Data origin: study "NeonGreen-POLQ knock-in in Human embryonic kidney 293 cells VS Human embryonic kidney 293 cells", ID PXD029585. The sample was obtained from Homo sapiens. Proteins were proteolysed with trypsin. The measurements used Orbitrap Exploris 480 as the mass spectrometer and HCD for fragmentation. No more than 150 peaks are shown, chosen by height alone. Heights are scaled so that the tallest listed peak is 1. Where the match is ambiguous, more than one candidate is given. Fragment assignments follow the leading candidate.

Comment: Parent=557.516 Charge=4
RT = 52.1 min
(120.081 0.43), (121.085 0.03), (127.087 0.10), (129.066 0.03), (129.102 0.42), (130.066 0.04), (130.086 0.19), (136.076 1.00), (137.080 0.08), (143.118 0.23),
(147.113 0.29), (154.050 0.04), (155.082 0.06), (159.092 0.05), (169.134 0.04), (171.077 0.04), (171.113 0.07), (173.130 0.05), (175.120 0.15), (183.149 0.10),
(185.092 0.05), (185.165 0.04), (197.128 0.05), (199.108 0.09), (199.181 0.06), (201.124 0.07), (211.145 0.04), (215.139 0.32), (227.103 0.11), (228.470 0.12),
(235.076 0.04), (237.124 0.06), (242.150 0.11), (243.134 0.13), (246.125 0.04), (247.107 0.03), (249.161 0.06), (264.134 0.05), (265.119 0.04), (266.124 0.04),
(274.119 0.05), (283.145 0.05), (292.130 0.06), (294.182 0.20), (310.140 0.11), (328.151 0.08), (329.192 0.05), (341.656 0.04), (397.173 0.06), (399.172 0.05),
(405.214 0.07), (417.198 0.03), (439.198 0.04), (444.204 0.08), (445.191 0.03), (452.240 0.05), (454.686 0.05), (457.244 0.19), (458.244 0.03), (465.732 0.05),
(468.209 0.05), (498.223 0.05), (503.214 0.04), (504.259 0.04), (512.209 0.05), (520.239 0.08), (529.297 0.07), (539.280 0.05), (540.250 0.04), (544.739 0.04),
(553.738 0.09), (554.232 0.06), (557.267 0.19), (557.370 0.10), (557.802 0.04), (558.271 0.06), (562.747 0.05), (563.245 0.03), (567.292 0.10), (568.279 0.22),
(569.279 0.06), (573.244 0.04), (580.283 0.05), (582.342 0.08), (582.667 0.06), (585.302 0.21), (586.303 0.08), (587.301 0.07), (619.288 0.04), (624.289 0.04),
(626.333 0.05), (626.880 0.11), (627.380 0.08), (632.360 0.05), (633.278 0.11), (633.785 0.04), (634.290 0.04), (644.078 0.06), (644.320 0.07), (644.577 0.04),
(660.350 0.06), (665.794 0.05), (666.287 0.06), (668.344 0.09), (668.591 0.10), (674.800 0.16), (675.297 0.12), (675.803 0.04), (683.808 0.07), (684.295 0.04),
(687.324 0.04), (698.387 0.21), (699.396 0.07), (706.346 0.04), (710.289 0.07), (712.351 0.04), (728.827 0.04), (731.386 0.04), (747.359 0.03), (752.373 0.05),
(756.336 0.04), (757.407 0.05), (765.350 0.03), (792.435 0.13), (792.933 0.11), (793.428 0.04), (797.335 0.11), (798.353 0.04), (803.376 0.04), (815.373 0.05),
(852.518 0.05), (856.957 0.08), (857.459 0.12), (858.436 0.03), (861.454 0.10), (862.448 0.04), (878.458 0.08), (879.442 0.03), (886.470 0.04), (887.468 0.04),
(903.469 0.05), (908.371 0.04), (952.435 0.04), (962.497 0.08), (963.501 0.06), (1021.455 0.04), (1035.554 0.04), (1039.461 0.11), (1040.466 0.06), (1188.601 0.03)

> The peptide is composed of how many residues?
18 amino acid residues.

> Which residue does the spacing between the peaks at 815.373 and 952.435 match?
The gap amounts to 137.062; the matching residue is histidine (H) at residue mass 137.059.

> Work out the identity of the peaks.
147.113 (y1), 294.182 (y2), 457.244 (y3), 585.302 (y4), 698.387 (y5), 861.454 (y6), 962.497 (y7), 1188.601 (y9), 243.134 (b2), 815.373 (b7), 952.435 (b8), 1039.461 (b9), 520.239 (b9++), 633.278 (b11++), 683.808 (b12++), 765.350 (b13++), 129.102 (y1-H2O), 130.086 (y1-NH3), 567.292 (y4-H2O), 568.279 (y4-NH3), 798.353 (b7-NH3), 468.209 (b8-NH3++), 1021.455 (b9-H2O), 674.800 (b12-H2O++), 756.336 (b13-H2O++), 215.139 (a2), 185.092 (int SP), 199.108 (int PE-CO), 227.103 (int PE), 237.124 (int TY-CO), 242.150 (int IQ), 247.107 (int TY-H2O), 264.134 (int QY-CO), 265.119 (int TY), 266.124 (int HQ), 292.130 (int QY), 310.140 (int PET-H2O), 328.151 (int PET), 405.214 (int YIQ), 439.198 (int QYF), 120.081 (immonium F), 136.076 (immonium Y), 121.085 (immonium F 13C), 137.080 (immonium Y 13C), 458.244 (y3 13C), 569.279 (y4-NH3 13C), 586.303 (y4 13C), 633.785 (b11++ 13C), 634.290 (b11++ 13C2), 675.297 (b12-H2O++ 13C), 675.803 (b12-H2O++ 13C2), 699.396 (y5 13C), 963.501 (y7 13C), 1040.466 (b9 13C)

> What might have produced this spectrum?
LESGYHQHSPETYIQYFK
ID confidence: almost certain, 99%
Runners-up: none

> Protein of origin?
Dual specificity protein phosphatase CDC14B (CDC14B, O60729), residues 236 to 253; the same sequence is also encoded elsewhere (other genes: 1).